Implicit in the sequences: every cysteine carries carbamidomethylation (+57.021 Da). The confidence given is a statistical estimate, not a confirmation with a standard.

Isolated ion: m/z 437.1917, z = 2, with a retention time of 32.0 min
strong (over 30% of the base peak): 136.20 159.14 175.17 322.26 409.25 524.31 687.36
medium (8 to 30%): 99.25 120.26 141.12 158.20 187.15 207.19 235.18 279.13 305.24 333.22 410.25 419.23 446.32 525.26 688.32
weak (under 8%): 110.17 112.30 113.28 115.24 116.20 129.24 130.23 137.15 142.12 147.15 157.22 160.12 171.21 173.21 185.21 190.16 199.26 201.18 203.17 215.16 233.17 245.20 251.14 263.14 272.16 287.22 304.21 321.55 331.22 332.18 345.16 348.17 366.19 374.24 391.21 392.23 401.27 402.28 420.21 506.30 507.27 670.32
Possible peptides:
1. DAYDSFR, probability 0.99
PTMs: none; Calculated monoisotopic mass: 872.3664 Da; Precursor mass error: +2.7 ppm; Intensity explained: 72%; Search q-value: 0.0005; Source protein: Uncharacterized protein (Tb03.25B21.124, Q57XJ6); Species: Trypanosoma brucei; Measured neutral mass: 872.369 Da
Fragment annotation:
mz,ion
120.26,Imm-F
136.20,Imm-Y
158.20,y1-NH3+
159.14,a2+
175.17,y1+
187.15,b2+
304.21,y2-H2O+
305.24,y2-NH3+
322.26,y2+
391.21,y3-H2O+
392.23,y3-NH3+
409.25,y3+
410.25,y3+ M+1
506.30,y4-H2O+
507.27,y4-NH3+
524.31,y4+
525.26,y4+ M+1
670.32,y5-NH3+
687.36,y5+
688.32,y5+ M+1

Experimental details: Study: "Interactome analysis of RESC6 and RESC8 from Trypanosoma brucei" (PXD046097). Sample from Trypanosoma brucei. Biotin labelling (100 µM, 20 min), mitochondrial isolation, streptavidin bead pulldown, SDS-aided on-bead precipitation and trypsin digestion; nano-LC on a 65 cm CSH C18 column, Orbitrap Fusion Lumos, DDA with HCD and ion trap MS2. Experimental condition: strain: procyclic form 29-13; material: mitochondrial extract; extract: streptavidin pulldown of biotinylated proteins; genotype: RESC6-TurboID, RESC14 RNAi. Digestion: trypsin. MS/MS on Orbitrap Fusion Lumos, fragmentation by HCD. Expect fragment mass errors of up to 0.5 m/z.